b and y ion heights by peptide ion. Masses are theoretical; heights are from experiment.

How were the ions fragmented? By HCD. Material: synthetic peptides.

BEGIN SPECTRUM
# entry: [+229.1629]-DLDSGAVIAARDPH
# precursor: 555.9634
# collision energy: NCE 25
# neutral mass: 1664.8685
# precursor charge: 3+
| m/e | norm. int. | annotation |
| ----- | ----- | ----- |
| 156.077 | 16 | y(1) |
| 253.130 | 100 | y(2) |
| 390.212 | 3 | y(7)^2 |
| 439.746 | 1 | y(8)^2 |
| 573.308 | 3 | b(3) |
| 595.295 | 4 | y(5) |
| 649.867 | 1 | b(11)^2 |
| 666.332 | 8 | y(6) |
| 707.380 | 81 | b(12)^2 |
| 717.362 | 3 | b(5) |
| 755.907 | 2 | b(13)^2 |
| 779.416 | 4 | y(7) |
| 788.399 | 8 | b(6) |
| 887.467 | 5 | b(7) |
END SPECTRUM

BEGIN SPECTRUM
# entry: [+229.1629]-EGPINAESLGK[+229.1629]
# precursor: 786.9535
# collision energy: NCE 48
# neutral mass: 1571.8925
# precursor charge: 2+
| m/e | norm. int. | annotation |
| ----- | ----- | ----- |
| 359.213 | 100 | b(1) |
| 376.276 | 25 | y(1) |
| 416.234 | 82 | b(2) |
| 433.297 | 45 | y(2) |
| 513.287 | 27 | b(3) |
| 546.381 | 13 | y(3) |
| 626.371 | 17 | b(4) |
| 633.413 | 17 | y(4) |
| 740.414 | 33 | b(5) |
| 762.456 | 6 | y(5) |
| 811.451 | 8 | b(6) |
| 833.493 | 5 | y(6) |
| 940.494 | 8 | b(7) |
| 947.536 | 2 | y(7) |
| 1027.526 | 2 | b(8) |
END SPECTRUM

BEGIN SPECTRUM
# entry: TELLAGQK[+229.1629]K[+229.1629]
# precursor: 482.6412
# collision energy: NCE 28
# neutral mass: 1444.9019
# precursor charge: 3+
| m/e | norm. int. | annotation |
| ----- | ----- | ----- |
| 231.098 | 39 | b(2) |
| 344.182 | 22 | b(3) |
| 367.270 | 6 | y(2)^2 |
| 376.276 | 8 | y(1) |
| 431.300 | 7 | y(3)^2 |
| 457.266 | 4 | b(4) |
| 459.810 | 61 | y(4)^2 |
| 495.329 | 100 | y(5)^2 |
| 551.871 | 61 | y(6)^2 |
| 608.413 | 57 | y(7)^2 |
| 672.934 | 1 | y(8)^2 |
END SPECTRUM

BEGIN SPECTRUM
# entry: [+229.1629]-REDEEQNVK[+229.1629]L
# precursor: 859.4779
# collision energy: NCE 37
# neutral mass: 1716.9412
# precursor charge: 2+
| m/e | norm. int. | annotation |
| ----- | ----- | ----- |
| 386.271 | 36 | b(1) |
| 444.717 | 2 | b(5)^2 |
| 489.360 | 71 | y(2) |
| 508.746 | 3 | b(6)^2 |
| 515.314 | 14 | b(2) |
| 565.767 | 15 | b(7)^2 |
| 588.428 | 21 | y(3) |
| 615.302 | 5 | b(8)^2 |
| 630.341 | 100 | b(3) |
| 702.471 | 15 | y(4) |
| 759.383 | 20 | b(4) |
| 793.931 | 74 | b(9)^2 |
| 830.530 | 22 | y(5) |
| 888.426 | 28 | b(5) |
| 959.572 | 16 | y(6) |
| 1016.485 | 8 | b(6) |
| 1088.615 | 32 | y(7) |
| 1130.528 | 15 | b(7) |
| 1203.642 | 8 | y(8) |
| 1229.596 | 12 | b(8) |
| 1332.684 | 11 | y(9) |
END SPECTRUM

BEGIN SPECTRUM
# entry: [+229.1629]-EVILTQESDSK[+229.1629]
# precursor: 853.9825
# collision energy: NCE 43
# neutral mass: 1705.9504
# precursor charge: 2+
| m/e | norm. int. | annotation |
| ----- | ----- | ----- |
| 359.213 | 100 | b(1) |
| 376.276 | 15 | y(1) |
| 458.281 | 82 | b(2) |
| 463.308 | 46 | y(2) |
| 571.365 | 49 | b(3) |
| 578.335 | 5 | y(3) |
| 665.367 | 9 | y(4) |
| 684.449 | 18 | b(4) |
| 785.497 | 6 | b(5) |
| 794.409 | 7 | y(5) |
| 913.556 | 3 | b(6) |
| 922.468 | 4 | y(6) |
| 1023.516 | 7 | y(7) |
| 1042.598 | 1 | b(7) |
| 1136.600 | 4 | y(8) |
| 1244.657 | 2 | b(9) |
| 1249.684 | 2 | y(9) |
END SPECTRUM

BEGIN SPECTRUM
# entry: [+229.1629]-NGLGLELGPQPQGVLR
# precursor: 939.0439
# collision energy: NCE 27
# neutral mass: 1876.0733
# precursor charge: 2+
| m/e | norm. int. | annotation |
| ----- | ----- | ----- |
| 175.119 | 45 | y(1) |
| 288.203 | 12 | y(2) |
| 344.213 | 45 | b(1) |
| 401.235 | 19 | b(2) |
| 444.293 | 16 | y(4) |
| 514.319 | 68 | b(3) |
| 571.340 | 26 | b(4) |
| 669.404 | 51 | y(6) |
| 684.424 | 44 | b(5) |
| 797.463 | 6 | y(7) |
| 813.467 | 100 | b(6) |
| 894.516 | 46 | y(8) |
| 926.551 | 90 | b(7) |
| 951.537 | 95 | y(9) |
| 983.572 | 47 | b(8) |
| 1064.621 | 75 | y(10) |
| 1193.664 | 37 | y(11) |
| 1208.684 | 58 | b(10) |
| 1306.748 | 12 | y(12) |
| 1363.769 | 59 | y(13) |
| 1433.795 | 11 | b(12) |
| 1476.853 | 11 | y(14) |
| 1533.875 | 28 | y(15) |
| 1589.885 | 8 | b(14) |
| 1702.969 | 15 | b(15) |
END SPECTRUM

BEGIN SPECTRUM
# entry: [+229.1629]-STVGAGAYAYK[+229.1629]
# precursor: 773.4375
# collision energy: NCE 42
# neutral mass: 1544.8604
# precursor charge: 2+
| m/e | norm. int. | annotation |
| ----- | ----- | ----- |
| 317.202 | 68 | b(1) |
| 376.276 | 79 | y(1) |
| 418.250 | 95 | b(2) |
| 517.318 | 41 | b(3) |
| 539.339 | 58 | y(2) |
| 574.340 | 54 | b(4) |
| 610.376 | 41 | y(3) |
| 645.377 | 30 | b(5) |
| 702.398 | 48 | b(6) |
| 773.435 | 100 | b(7) |
| 844.477 | 9 | y(5) |
| 901.498 | 17 | y(6) |
| 936.499 | 24 | b(8) |
| 972.535 | 8 | y(7) |
| 1007.536 | 15 | b(9) |
| 1029.557 | 19 | y(8) |
| 1128.625 | 6 | y(9) |
| 1170.599 | 4 | b(10) |
| 1229.673 | 3 | y(10) |
END SPECTRUM

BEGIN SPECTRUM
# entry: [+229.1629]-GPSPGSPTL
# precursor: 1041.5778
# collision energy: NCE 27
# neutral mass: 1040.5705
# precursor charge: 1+
| m/e | norm. int. | annotation |
| ----- | ----- | ----- |
| 287.192 | 7 | b(1) |
| 330.202 | 4 | y(3) |
| 384.244 | 2 | b(2) |
| 417.234 | 1 | y(4) |
| 471.276 | 56 | b(3) |
| 571.309 | 25 | y(6) |
| 625.351 | 14 | b(5) |
| 658.341 | 2 | y(7) |
| 712.383 | 100 | b(6) |
| 755.393 | 19 | y(8) |
| 809.435 | 1 | b(7) |
| 910.483 | 18 | b(8) |
END SPECTRUM

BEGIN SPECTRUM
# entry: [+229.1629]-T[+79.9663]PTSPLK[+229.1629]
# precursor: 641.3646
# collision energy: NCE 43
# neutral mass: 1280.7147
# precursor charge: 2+
| m/e | norm. int. | annotation |
| ----- | ----- | ----- |
| 376.276 | 76 | y(1) |
| 411.184 | 31 | b(1) |
| 436.276 | 1 | y(6)^2 |
| 489.360 | 13 | y(2) |
| 586.413 | 100 | y(3) |
| 673.445 | 34 | y(4) |
| 774.492 | 16 | y(5) |
| 871.545 | 34 | y(6) |
END SPECTRUM

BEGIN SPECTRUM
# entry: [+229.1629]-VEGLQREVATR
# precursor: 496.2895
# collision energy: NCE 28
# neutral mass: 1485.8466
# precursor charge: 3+
| m/e | norm. int. | annotation |
| ----- | ----- | ----- |
| 175.119 | 49 | y(1) |
| 276.167 | 6 | y(2) |
| 329.239 | 11 | b(1) |
| 347.204 | 21 | y(3) |
| 366.212 | 4 | y(6)^2 |
| 446.272 | 31 | y(4) |
| 456.777 | 18 | b(6)^2 |
| 458.281 | 24 | b(2) |
| 515.303 | 100 | b(3) |
| 521.298 | 23 | b(7)^2 |
| 570.832 | 26 | b(8)^2 |
| 575.315 | 35 | y(5) |
| 579.815 | 19 | y(10)^2 |
| 606.351 | 38 | b(9)^2 |
| 628.387 | 42 | b(4) |
| 656.875 | 39 | b(10)^2 |
| 756.445 | 11 | b(5) |
END SPECTRUM

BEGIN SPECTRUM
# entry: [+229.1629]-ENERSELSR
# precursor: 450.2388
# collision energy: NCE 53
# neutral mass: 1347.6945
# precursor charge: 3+
| m/e | norm. int. | annotation |
| ----- | ----- | ----- |
| 175.119 | 100 | y(1) |
| 262.151 | 34 | y(2) |
| 359.213 | 64 | b(1) |
| 375.235 | 42 | y(3) |
| 379.703 | 18 | b(4)^2 |
| 423.219 | 9 | b(5)^2 |
| 473.256 | 45 | b(2) |
| 487.741 | 7 | b(6)^2 |
| 504.278 | 19 | y(4) |
| 591.310 | 34 | y(5) |
| 602.298 | 21 | b(3) |
END SPECTRUM

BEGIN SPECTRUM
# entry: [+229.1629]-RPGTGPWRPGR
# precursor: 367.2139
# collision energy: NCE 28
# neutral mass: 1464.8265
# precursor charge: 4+
| m/e | norm. int. | annotation |
| ----- | ----- | ----- |
| 165.100 | 19 | y(3)^2 |
| 175.119 | 16 | y(1) |
| 193.639 | 21 | b(1)^2 |
| 232.140 | 8 | y(2) |
| 243.151 | 3 | y(4)^2 |
| 256.814 | 4 | y(6)^3 |
| 270.676 | 2 | b(3)^2 |
| 275.821 | 2 | y(7)^3 |
| 321.200 | 3 | b(4)^2 |
| 329.193 | 100 | y(3) |
| 336.190 | 6 | y(5)^2 |
| 349.711 | 74 | b(5)^2 |
| 360.861 | 18 | y(10)^3 |
| 379.887 | 52 | b(8)^3 |
| 384.717 | 31 | y(6)^2 |
| 386.271 | 5 | b(1) |
| 398.237 | 18 | b(6)^2 |
| 413.228 | 54 | y(7)^2 |
| 431.246 | 10 | b(10)^3 |
| 463.751 | 27 | y(8)^2 |
| 491.277 | 29 | b(7)^2 |
| 492.262 | 26 | y(9)^2 |
| 540.789 | 33 | y(10)^2 |
| 698.415 | 1 | b(5) |
END SPECTRUM

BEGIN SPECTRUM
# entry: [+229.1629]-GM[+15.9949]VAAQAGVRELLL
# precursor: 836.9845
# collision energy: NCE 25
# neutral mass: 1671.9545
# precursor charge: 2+
| m/e | norm. int. | annotation |
| ----- | ----- | ----- |
| 245.186 | 6 | y(2) |
| 287.192 | 12 | b(1) |
| 434.227 | 14 | b(2) |
| 533.295 | 18 | b(3) |
| 593.832 | 13 | b(10)^2 |
| 604.333 | 18 | b(4) |
| 643.414 | 9 | y(5) |
| 658.353 | 21 | b(11)^2 |
| 675.370 | 9 | b(5) |
| 714.895 | 39 | b(12)^2 |
| 771.437 | 100 | b(13)^2 |
| 799.504 | 13 | y(7) |
| 803.428 | 11 | b(6) |
| 870.541 | 14 | y(8) |
| 874.465 | 14 | b(7) |
| 998.599 | 10 | y(9) |
| 1030.555 | 8 | b(9) |
| 1069.636 | 12 | y(10) |
| 1140.674 | 11 | y(11) |
| 1239.742 | 9 | y(12) |
END SPECTRUM

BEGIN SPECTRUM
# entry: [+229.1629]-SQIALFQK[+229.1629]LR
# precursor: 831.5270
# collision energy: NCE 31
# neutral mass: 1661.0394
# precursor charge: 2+
| m/e | norm. int. | annotation |
| ----- | ----- | ----- |
| 175.119 | 67 | y(1) |
| 317.202 | 48 | b(1) |
| 445.261 | 70 | b(2) |
| 558.345 | 59 | b(3) |
| 629.382 | 63 | b(4) |
| 645.461 | 11 | y(3) |
| 673.430 | 8 | y(9)^2 |
| 742.466 | 50 | b(5) |
| 744.471 | 32 | b(9)^2 |
| 773.519 | 28 | y(4) |
| 889.534 | 20 | b(6) |
| 920.588 | 52 | y(5) |
| 1017.593 | 10 | b(7) |
| 1033.672 | 49 | y(6) |
| 1104.709 | 100 | y(7) |
| 1217.793 | 50 | y(8) |
| 1345.852 | 31 | y(9) |
| 1374.851 | 19 | b(8) |
| 1487.935 | 38 | b(9) |
END SPECTRUM